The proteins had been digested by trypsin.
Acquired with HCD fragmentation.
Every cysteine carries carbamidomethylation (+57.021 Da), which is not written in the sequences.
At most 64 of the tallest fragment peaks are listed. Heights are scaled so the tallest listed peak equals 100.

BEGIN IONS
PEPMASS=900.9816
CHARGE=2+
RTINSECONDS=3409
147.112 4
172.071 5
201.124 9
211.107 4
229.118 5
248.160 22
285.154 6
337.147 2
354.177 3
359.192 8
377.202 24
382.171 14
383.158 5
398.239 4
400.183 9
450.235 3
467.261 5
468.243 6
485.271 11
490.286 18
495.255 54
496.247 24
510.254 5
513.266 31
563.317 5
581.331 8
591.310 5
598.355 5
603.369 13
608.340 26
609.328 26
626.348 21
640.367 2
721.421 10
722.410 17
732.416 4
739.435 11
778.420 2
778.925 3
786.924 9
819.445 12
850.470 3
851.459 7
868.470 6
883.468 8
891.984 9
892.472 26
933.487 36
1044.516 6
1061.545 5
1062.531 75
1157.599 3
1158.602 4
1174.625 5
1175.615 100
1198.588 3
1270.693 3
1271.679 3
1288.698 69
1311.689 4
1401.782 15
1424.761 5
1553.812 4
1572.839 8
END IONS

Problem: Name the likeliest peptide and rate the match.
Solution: EVGNLLLENSQ[Deamidated]LLETK
ID confidence: 99%

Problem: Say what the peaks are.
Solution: y1 = 147.112; y2 = 248.160; y3 = 377.202; y4 = 490.286; y5 = 603.369; y6 = 732.416; y7 = 819.445; y8 = 933.487; y9 = 1062.531; y10 = 1175.615; y11 = 1288.698; y12 = 1401.782; y14 = 1572.839; y14 2+ = 786.924; b2 = 229.118; b4 = 400.183; b5 = 513.266; b6 = 626.348; b7 = 739.435; b8 = 868.470; b11 = 1198.588; b13 = 1424.761; b14 = 1553.812; y3-H2O = 359.192; y9-H2O = 1044.516; y10-H2O = 1157.599; y11-H2O = 1270.693; y11-NH3 = 1271.679; y14-NH3 2+ = 778.420; b2-H2O = 211.107; b4-H2O = 382.171; b4-NH3 = 383.158; b5-H2O = 495.255; b6-H2O = 608.340; b6-NH3 = 609.328; b7-H2O = 721.421; b7-NH3 = 722.410; b8-H2O = 850.470; a2 = 201.124; a5 = 485.271; a6 = 598.355; parent-H2O 2+ = 891.984; parent-NH3 2+ = 892.472; GN internal = 172.071; GNL internal = 285.154; GNLL internal = 398.239; y14-NH3 2+ iso1 = 778.925; y10-H2O iso1 = 1158.602

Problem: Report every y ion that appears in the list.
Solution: y1, y2, y3, y4, y5, y6, y7, y8, y9, y10, y11, y12 and y14.

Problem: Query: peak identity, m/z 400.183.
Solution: That's b4 at m/z 400.183, in other words the first 4 residues (EVGN), charge 1+.

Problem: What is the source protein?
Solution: C-Jun-amino-terminal kinase-interacting protein 3 (MAPK8IP3, Q9UPT6), residues 419 to 434.

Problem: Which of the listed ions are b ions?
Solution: b2, b4, b5, b6, b7, b8, b11, b13 and b14.